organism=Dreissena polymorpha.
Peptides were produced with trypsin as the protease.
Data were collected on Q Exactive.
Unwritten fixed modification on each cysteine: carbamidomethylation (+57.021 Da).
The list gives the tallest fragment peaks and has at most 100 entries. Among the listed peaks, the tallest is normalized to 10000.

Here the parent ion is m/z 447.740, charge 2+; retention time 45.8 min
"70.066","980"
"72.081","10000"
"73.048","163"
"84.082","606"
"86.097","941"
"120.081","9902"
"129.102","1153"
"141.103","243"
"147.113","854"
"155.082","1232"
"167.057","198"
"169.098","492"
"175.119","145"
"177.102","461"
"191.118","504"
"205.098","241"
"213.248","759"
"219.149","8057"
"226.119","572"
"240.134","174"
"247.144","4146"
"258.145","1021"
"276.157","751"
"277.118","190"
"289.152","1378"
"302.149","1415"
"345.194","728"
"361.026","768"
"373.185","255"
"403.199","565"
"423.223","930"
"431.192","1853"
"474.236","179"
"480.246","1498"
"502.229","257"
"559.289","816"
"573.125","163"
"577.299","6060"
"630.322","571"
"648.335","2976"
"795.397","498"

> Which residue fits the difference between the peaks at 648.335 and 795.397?
The peaks are 147.062 apart, matching phenylalanine (F) with residue mass 147.068.

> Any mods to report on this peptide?
No, none to report.

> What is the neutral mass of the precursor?
In daltons, 893.465, from (m/z − 1.00728) × 2.

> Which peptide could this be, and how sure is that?
VFAPGFEK (prob. 99%)

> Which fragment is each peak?
y1 = 147.113, y2 = 276.157, y3 = 423.223, y4 = 480.246, y5 = 577.299, y5++ = 289.152, y6 = 648.335, y7 = 795.397, b2 = 247.144, y1-H2O = 129.102, y2-H2O = 258.145, y5-H2O = 559.289, y6-H2O = 630.322, a2 = 219.149, internal AP-CO = 141.103, internal PG = 155.082, internal AP = 169.098, internal GF-CO = 177.102, internal GF = 205.098, internal APG = 226.119, internal FE = 277.118, internal PGF = 302.149, internal FAPG = 373.185, internal PGFE = 431.192, imm(P) = 70.066, imm(V) = 72.081, imm(K-NH3) = 84.082, imm(F) = 120.081